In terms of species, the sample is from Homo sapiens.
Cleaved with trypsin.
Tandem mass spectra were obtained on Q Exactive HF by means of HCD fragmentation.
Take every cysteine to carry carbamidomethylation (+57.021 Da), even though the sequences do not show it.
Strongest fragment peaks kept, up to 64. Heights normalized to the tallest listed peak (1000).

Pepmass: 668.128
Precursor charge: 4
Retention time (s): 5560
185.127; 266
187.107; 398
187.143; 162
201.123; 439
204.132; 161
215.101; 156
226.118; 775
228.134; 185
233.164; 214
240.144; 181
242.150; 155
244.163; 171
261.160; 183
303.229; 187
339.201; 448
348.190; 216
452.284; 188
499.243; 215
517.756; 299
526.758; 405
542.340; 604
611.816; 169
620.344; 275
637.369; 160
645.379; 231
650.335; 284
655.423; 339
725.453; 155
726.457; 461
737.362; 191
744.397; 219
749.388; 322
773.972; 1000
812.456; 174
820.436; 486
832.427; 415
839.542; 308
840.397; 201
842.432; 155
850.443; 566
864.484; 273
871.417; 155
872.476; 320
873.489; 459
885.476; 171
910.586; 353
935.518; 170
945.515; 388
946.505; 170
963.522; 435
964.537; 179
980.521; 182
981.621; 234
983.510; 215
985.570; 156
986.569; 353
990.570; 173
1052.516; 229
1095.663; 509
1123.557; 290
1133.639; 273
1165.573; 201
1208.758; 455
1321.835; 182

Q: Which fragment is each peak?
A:
773.972 y15(2+)
226.118 internal PQ
542.340 y5
850.443 b8
1095.663 y11
726.457 y7
1208.758 y12
339.201 internal PQI
963.522 b9
832.427 b8-H2O
945.515 b9-H2O
910.586 y9
655.423 y6
749.388 b7
839.542 y8
1123.557 b10
620.344 b6
185.127 b2
981.621 y10
452.284 internal PQII
228.134 internal IN
1321.835 y13
244.163 y2
946.505 b9-NH3
637.369 internal PQIINA
725.453 y14(2+)
242.150 internal QI

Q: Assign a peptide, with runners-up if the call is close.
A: IAANHLETLCPQIINAALALAARPK
Confidence in the match: firm

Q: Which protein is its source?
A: Catenin alpha-3 (CTNNA3, Q9UI47), residues 447 to 471.